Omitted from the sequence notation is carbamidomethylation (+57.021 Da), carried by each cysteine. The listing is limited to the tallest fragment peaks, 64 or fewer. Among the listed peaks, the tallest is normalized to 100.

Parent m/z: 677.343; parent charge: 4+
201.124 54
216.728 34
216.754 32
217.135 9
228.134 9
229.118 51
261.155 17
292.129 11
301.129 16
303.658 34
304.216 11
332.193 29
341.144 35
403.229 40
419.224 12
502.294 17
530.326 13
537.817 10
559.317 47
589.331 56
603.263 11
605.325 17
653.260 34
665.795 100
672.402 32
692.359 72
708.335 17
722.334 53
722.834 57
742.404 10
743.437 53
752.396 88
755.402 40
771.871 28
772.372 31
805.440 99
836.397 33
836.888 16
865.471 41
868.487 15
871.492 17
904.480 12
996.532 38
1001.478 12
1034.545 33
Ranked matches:
- HYYAQTHVSQDLVEAVLYSVAAGGK (confidence 0.99)
Elemental formula: C122H184N32O38
Calculated mass: 2705.3449 Da
Intensity explained: 41%
Protein match: Farnesyl diphosphate synthase (IGS65_005055, A0AAX1JZF5)
Position in protein: 14-38
Species: Streptococcus mutans
Stretches of unproven order: H1-Y2, Y3-D11, A15-V16, G23-K25
Annotated peaks: 261.155: y3, 332.193: y4, 403.229: y5, 502.294: y6, 589.331: y7, 752.396: y8, 865.471: y9, 301.129: b2, 665.795: b11++, 722.334: b12++, 771.871: b13++, 836.397: b14++, 722.834: b12++ 13C, 772.372: b13++ 13C

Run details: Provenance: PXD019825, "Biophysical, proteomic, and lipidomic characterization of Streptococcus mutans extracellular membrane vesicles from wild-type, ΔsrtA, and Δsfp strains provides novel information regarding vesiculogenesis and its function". Species sampled: Streptococcus mutans serotype C. Conditions of this sample: material: cytoplasmic membrane; medium: Terleckyj defined medium; genotype: wild type. Proteolysis: trypsin. Acquisition was done on Q Exactive HF.